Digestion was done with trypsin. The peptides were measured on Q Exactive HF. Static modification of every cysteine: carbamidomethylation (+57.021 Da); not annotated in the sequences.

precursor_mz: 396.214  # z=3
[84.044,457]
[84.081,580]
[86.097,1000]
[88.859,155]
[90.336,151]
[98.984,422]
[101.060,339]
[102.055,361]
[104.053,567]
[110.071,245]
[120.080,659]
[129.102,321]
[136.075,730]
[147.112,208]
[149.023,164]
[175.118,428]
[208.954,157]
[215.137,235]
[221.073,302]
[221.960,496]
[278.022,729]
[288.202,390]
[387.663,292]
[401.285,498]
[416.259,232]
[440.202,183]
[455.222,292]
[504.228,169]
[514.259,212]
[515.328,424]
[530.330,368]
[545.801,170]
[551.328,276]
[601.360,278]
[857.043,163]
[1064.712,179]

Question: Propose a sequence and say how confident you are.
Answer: KNPDMAELIR (prob. 0.99)

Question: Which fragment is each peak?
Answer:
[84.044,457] imm. E-H2O
[84.081,580] imm. K-NH3
[86.097,1000] imm. L/I
[88.859,155] unassigned
[90.336,151] unassigned
[98.984,422] unassigned
[101.060,339] unassigned
[102.055,361] imm. E
[104.053,567] imm. M
[110.071,245] unassigned
[120.080,659] unassigned
[129.102,321] unassigned
[136.075,730] unassigned
[147.112,208] unassigned
[149.023,164] unassigned
[175.118,428] y(1)
[208.954,157] unassigned
[215.137,235] unassigned
[221.073,302] unassigned
[221.960,496] unassigned
[278.022,729] unassigned
[288.202,390] y(2)
[387.663,292] unassigned
[401.285,498] y(3)
[416.259,232] unassigned
[440.202,183] unassigned
[455.222,292] b(4)
[504.228,169] unassigned
[514.259,212] unassigned
[515.328,424] unassigned
[530.330,368] y(4)
[545.801,170] unassigned
[551.328,276] unassigned
[601.360,278] y(5)
[857.043,163] unassigned
[1064.712,179] unassigned